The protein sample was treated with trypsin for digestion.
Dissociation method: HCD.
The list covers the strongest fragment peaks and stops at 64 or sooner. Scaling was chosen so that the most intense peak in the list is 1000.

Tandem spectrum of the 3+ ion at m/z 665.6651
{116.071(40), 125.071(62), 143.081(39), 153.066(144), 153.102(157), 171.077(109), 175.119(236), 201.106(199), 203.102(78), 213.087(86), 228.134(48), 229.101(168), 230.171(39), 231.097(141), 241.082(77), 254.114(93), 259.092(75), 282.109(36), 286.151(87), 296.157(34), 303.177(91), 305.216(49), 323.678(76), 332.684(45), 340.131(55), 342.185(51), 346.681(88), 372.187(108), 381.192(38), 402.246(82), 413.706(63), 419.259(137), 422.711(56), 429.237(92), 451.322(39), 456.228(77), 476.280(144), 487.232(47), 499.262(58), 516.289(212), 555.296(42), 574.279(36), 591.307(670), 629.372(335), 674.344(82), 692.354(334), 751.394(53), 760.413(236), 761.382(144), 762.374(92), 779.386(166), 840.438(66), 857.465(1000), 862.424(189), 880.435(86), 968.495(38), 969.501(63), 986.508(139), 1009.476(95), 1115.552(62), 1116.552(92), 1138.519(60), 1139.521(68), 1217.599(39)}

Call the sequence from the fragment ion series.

The neutral mass calculated from the precursor m/z 665.6651 and charge 3+ is 1993.973 Da.

y series, C-terminal end first, starting from the mass of water plus a proton (19.018):
y1 175.119: +156.101 = R
y2 303.177: +128.058 = Q
y3 402.246: +99.069 = V
y4 516.289: +114.043 = N
y5 629.372: +113.083 = L/I
y6 760.413: +131.041 = M
y7 857.465: +97.052 = P
y8 986.508: +129.043 = E
y9 1115.552: +129.044 = E
Last y -> MH+ (whole peptide): 879.43 = residues not identified by this step

b ladder, read from the N-terminal end, beginning with a proton (1.007):
b1 419.259: +418.252 = N with the terminal +304.21
b2 476.280: +57.021 = G
b3 591.307: +115.027 = D
b4 692.354: +101.047 = T
b5 779.386: +87.032 = S
b6 880.435: +101.049 = T
b7 1009.476: +129.041 = E
b8 1138.519: +129.043 = E

Sequence matched: (+304.21)-NGDTSTEEPMLNVQR (theoretical mass 1993.970 Da). Caveat: nothing in these steps tells L from I.

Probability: 0.99
Peak annotations: y7 (857.47); b3 (591.31); y5 (629.37); b4 (692.35); y6 (760.41); y1 (175.12); y4 (516.29); int(PM-CO) (201.11); b6-H2O (862.42); int(PM) (229.10); b5 (779.39); b2 (476.28); b5-H2O (761.38); int(TE) (231.10); y8 (986.51); b1 (419.26); b7 (1009.48); y7++ (429.24); y2 (303.18); y2-NH3 (286.15); int(TE-H2O) (213.09); b6 (880.44); b4-H2O (674.34); y3 (402.25); int(TE-CO) (203.10); int(PMLN) (456.23); int(EE-H2O) (241.08); int(EE) (259.09); b8 13C (1139.52); y7-NH3 (840.44); y9 (1115.55); b8 (1138.52); y4-NH3 (499.26); a5 (751.39); int(PML) (342.19); whole tag (305.22); int(LN) (228.13); int(PMLNV) (555.30); y8-H2O (968.50); b3-NH3 (574.28)